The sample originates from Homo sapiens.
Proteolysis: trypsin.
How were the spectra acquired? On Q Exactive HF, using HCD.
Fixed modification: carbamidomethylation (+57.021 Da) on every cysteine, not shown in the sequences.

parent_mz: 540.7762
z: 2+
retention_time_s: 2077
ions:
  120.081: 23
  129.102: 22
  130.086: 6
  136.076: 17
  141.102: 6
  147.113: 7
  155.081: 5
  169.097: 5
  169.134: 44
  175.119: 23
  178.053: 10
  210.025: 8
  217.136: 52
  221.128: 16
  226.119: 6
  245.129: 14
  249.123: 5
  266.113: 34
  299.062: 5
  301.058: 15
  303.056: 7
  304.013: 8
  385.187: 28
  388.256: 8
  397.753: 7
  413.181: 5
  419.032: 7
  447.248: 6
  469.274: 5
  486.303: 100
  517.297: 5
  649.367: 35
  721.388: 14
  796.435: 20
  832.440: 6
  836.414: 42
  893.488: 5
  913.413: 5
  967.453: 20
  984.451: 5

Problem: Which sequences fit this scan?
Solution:
1. IMDGFEQLK (99%)

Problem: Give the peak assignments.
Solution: Imm-F = 120.081; y1-H2O = 129.102; y1-NH3 = 130.086; y1 = 147.113; a2 = 217.136; b2 = 245.129; y3 = 388.256; y4 = 517.297; y6 = 721.388; y7 = 836.414; y8 = 967.453

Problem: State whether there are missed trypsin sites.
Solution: The peptide contains none.

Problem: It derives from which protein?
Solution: NACHT, LRR and PYD domains-containing protein 9 (NLRP9, Q7RTR0), residues 226 to 234.

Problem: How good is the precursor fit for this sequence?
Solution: The mass error is +5.3 ppm, as the calculated m/z is 540.7733.